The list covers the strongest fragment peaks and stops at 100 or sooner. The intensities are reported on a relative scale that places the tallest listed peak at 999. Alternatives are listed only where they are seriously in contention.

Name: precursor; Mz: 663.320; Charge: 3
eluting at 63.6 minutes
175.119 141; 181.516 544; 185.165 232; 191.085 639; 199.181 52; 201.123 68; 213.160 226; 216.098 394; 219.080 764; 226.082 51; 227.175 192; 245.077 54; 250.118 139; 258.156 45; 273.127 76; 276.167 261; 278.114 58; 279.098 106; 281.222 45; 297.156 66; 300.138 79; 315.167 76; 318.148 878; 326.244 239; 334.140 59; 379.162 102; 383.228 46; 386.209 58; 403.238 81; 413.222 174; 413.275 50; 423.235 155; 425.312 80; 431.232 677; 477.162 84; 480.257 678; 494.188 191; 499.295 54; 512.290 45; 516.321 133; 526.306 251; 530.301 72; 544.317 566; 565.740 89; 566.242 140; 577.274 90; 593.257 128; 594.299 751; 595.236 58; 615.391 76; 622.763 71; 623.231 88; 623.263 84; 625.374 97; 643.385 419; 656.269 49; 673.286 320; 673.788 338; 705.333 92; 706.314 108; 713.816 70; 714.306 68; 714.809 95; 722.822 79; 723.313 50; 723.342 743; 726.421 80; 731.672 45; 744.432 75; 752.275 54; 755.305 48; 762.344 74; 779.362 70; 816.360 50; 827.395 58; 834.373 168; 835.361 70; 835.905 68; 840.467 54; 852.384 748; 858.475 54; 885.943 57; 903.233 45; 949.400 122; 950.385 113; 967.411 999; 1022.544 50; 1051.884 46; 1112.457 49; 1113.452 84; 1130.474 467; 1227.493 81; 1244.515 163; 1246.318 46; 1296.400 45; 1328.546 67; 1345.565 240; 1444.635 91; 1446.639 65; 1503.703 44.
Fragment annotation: y1 175.119, int(VL-28) 185.165, a2 191.085, int(LL-28) 199.181, int(VT) 201.123, int(VL) 213.160, int(TN) 216.098, b2 219.080, int(LL) 227.175, int(DE) 245.077, int(NY-28) 250.118, y2-18 258.156, y2 276.167, int(NY) 278.114, int(YD) 279.098, int(VTN-18) 297.156, b3-18 300.138, int(VTN) 315.167, b3 318.148, int(VLL) 326.244, int(TNY) 379.162, a4 403.238, b4-18 413.222, y3 423.235, int(VLLV) 425.312, b4 431.232, y4 480.257, int(TNYD) 494.188, a5 516.321, b5-18 526.306, b5 544.317, y9^2 565.740, y5-17 577.274, y5 594.299, a6 615.391, y10^2 622.763, y10^2 M+1 623.263, b6-18 625.374, b6 643.385, y11^2 673.286, y11^2 M+1 673.788, y6-18 705.333, y6-17 706.314, y12-18^2 713.816, y12-17^2 714.306, y12-17^2 M+1 714.809, y12^2 722.822, y6 723.342, b7-18 726.421, b7 744.432, y13^2 779.362, y14-17^2 827.395, y7-18 834.373, y7-17 835.361, y14^2 835.905, b8-18 840.467, y7 852.384, b8 858.475, y8-18 949.400, y8-17 950.385, y8 967.411, y9-18 1112.457, y9-17 1113.452, y9 1130.474, y10-17 1227.493, y10 1244.515, y11-17 1328.546, y11 1345.565, y12 1444.635
Top candidate: SMVLLVTNYDEENGFTR - 0.99
PTMs: none | Elemental formula: C86H134N22O30S | Monoisotopic mass: 1986.9357 Da | Backbone bonds with an ion: 15 of 16 | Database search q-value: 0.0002 | Precursor neutral mass: 1986.938 Da

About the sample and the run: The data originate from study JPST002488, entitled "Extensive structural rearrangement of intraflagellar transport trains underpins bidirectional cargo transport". The specimen is from Chlamydomonas reinhardtii. The sample: strain: CC-4422 (dhc1b-3, mt+); genotype: dhc1b-3 temperature-sensitive dynein-2 heavy chain mutant; material: cilia; treatment: 34 °C for 10 hours, in situ DSSO cross-linking; medium: Tris-acetate-phosphate (TAP); extract: DSSO cross-linked peptides, size exclusion chromatography fraction; fraction: SEC C4. The digestion used trypsin. Mass spectrometer used: Orbitrap Eclipse.